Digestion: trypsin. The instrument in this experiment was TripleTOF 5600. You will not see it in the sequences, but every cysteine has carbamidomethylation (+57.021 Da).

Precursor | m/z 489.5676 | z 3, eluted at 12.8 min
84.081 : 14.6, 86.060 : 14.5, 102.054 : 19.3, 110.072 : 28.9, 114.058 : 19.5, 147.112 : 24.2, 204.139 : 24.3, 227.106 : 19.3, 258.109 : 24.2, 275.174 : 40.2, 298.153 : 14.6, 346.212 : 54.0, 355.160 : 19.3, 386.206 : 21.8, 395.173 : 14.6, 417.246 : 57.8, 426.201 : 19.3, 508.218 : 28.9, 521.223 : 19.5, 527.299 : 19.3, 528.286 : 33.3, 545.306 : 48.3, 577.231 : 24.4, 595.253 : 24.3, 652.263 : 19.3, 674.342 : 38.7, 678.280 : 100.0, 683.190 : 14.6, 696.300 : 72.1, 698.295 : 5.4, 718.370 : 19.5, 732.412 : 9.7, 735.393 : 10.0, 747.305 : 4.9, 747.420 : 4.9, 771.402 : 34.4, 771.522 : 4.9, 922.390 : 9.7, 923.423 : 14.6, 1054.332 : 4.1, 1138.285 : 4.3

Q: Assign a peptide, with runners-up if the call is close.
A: (+42.01)-AEQHSTPEQAAAGK
P(correct): 99%

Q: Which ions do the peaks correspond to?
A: 84.081 [imm(K-NH3)] | 86.060 [a1] | 102.054 [imm(E)] | 110.072 [imm(H)] | 147.112 [y1] | 204.139 [y2] | 227.106 [internal-PE] | 258.109 [internal-EQ] | 275.174 [y3] | 346.212 [y4] | 355.160 [internal-PEQ] | 386.206 [y8^2] | 417.246 [y5] | 426.201 [internal-PEQA] | 508.218 [b4] | 528.286 [y6-NH3] | 545.306 [y6] | 577.231 [b5-H2O] | 595.253 [b5] | 674.342 [y7] | 678.280 [b6-H2O] | 696.300 [b6] | 771.402 [y8] | 922.390 [b8]

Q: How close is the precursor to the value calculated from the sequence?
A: The calculated value is m/z 489.5672, and the resulting error is +0.8 ppm.